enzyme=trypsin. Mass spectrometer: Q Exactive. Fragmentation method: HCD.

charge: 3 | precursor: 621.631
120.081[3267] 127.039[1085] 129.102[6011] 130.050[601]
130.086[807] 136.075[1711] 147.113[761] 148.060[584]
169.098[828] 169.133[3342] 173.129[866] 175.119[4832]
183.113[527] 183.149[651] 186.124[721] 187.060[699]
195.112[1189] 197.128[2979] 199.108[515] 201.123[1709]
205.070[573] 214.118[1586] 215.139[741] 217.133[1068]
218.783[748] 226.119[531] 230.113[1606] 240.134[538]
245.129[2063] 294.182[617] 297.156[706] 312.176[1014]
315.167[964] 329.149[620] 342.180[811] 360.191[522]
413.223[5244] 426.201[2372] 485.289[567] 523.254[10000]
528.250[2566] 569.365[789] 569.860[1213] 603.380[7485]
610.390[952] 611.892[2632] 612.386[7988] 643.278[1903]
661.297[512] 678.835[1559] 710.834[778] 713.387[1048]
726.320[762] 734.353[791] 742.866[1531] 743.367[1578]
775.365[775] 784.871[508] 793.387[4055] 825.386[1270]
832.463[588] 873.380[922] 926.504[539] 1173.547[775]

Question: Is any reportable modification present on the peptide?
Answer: Yes, it bears oxidation on M11.

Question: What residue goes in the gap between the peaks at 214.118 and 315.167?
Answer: Delta = 101.049; match: threonine (T) (residue mass 101.048).

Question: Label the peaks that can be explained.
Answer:
175.119 → y1
312.176 → y2
413.223 → y3
528.250 → y4
643.278 → y5
661.297 → y10^2+
710.834 → y11^2+
825.386 → y13^2+
214.118 → b3
315.167 → b4
926.504 → b9
873.380 → y7-CH4SO
678.835 → y11-CH4SO^2+
793.387 → y13-CH4SO^2+
297.156 → b4-H2O
426.201 → b5-NH3
186.124 → a3
120.081 → imm F

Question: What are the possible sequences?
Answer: GGVTQVRVEFM(ox)DDTHR
Confidence: 99%
Next best: -

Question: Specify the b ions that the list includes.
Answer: b3, b4 and b9.